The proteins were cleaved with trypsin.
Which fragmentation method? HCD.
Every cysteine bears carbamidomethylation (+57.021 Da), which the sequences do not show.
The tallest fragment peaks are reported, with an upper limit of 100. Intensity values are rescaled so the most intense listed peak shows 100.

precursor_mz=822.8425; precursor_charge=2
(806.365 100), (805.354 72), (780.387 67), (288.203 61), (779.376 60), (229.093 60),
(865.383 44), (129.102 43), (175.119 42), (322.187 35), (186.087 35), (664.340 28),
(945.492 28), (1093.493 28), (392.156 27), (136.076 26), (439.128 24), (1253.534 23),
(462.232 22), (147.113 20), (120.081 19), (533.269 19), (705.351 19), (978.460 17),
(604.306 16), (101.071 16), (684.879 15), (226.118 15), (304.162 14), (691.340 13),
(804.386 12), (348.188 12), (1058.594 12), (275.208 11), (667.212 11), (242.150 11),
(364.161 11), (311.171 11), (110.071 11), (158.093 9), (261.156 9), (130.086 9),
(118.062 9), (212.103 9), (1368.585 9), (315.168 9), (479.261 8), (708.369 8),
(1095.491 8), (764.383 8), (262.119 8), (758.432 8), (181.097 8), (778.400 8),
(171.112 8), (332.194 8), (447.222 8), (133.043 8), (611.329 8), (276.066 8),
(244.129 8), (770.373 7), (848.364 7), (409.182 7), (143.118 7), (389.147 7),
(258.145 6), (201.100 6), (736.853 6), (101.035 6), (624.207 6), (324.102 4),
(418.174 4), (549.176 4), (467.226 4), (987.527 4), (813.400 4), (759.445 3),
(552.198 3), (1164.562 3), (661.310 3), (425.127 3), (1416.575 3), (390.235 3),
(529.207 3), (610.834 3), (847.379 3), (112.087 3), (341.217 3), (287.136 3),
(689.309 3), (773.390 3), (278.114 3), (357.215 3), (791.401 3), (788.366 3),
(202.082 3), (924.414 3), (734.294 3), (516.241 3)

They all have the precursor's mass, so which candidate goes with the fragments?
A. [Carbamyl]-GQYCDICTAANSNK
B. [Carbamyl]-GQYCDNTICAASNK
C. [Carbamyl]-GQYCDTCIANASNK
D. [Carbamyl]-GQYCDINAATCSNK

The peptide is [Carbamyl]-GQYCDICTAANSNK (A). Tally of matched b and y ions: 16 for A, 11 for B, 13 for C and 12 for D.

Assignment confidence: 0.99
Annotated peaks: 229.093 -> b2, 865.383 -> y8, 129.102 -> y1-18, 1093.493 -> y10, 392.156 -> b3, 136.076 -> imm(Y), 439.128 -> int(YCD), 1253.534 -> y11, 462.232 -> y4, 147.113 -> y1, 533.269 -> y5, 705.351 -> y7, 978.460 -> y9, 604.306 -> y6, 101.071 -> imm(Q), 348.188 -> y3, 667.212 -> b5, 364.161 -> a3, 261.156 -> y2, 130.086 -> y1-17, 133.043 -> imm(C(cam)), 244.129 -> y2-17, 848.364 -> y8-17, 389.147 -> int(CDI), 201.100 -> a2, 101.035 -> b1, 549.176 -> int(CDIC), 1416.575 -> y12, 847.379 -> y8-18, 516.241 -> y5-17